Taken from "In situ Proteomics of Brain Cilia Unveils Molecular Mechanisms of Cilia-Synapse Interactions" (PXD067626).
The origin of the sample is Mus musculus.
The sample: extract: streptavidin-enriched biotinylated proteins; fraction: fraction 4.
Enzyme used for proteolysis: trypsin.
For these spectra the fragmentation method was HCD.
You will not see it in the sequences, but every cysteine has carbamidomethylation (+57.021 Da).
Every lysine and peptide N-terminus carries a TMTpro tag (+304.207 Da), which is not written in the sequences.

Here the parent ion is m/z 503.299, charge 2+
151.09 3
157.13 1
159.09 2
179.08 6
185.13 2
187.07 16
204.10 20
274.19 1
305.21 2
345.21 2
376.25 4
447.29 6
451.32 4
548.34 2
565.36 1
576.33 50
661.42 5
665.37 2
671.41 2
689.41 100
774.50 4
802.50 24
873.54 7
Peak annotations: y2 (204.10), b1 (376.25), b2 (447.29), b3 (576.33), b4 (689.41), b5 (802.50), b6 (873.54), y2-NH3 (187.07), b4-H2O (671.41), a3 (548.34), a4 (661.42), a5 (774.50), internal IA-CO (157.13), internal IA (185.13), whole tag (305.21)
First choice: AAELIAN
Assignment confidence: 0.99
Next best: none
Molecular formula: C38[13C]7H77N9[15N]2O14
Monoisotopic mass: 1004.5827 Da
Bonds covered: 6 of 6
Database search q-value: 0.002
Neutral mass: 1004.583 Da